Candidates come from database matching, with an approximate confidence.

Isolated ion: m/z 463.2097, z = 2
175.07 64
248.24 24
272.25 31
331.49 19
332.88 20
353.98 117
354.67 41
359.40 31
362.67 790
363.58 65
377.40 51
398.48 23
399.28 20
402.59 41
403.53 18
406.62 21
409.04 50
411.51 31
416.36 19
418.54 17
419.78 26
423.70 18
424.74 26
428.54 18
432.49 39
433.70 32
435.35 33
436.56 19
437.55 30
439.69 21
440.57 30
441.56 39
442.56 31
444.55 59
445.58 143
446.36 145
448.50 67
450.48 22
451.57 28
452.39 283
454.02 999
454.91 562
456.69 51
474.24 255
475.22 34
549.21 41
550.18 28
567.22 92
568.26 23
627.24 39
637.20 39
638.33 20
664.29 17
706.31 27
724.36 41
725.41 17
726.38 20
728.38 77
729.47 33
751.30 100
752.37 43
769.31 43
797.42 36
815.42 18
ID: SDRDYNR [99%]
Molecular formula: C36H56N14O15 | Calculated mass: 924.4050 Da | Error: -0.1 ppm | Backbone bonds with an ion: 5 of 6 | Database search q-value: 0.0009 | Protein match: Protein CDV3 homolog (BEMITA_LOCUS7751, A0A9P0ACH6) | Residues: 257-263 | Order not fixed by the main ion series: S1-D2
Identified fragments:
mz,ion
362.67,y5++
452.39,y3+
454.02,parent-H2O++
474.24,b4+
475.22,b4+ isotope
549.21,y4-H2O+
567.22,y4+
568.26,y4+ isotope
637.20,b5+
638.33,b5+ isotope
706.31,y5-NH3+
751.30,b6+
752.37,b6+ isotope

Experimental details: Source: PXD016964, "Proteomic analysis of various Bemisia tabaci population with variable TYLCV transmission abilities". The sample is from Bemisia tabaci. Experimental condition: material: whole adult insects; medium: cotton seedlings. Digestion protease: trypsin. The mass spectrometer used for acquisition was LTQ Orbitrap Velos. Fragment masses are of low resolution, good to about 0.5 m/z.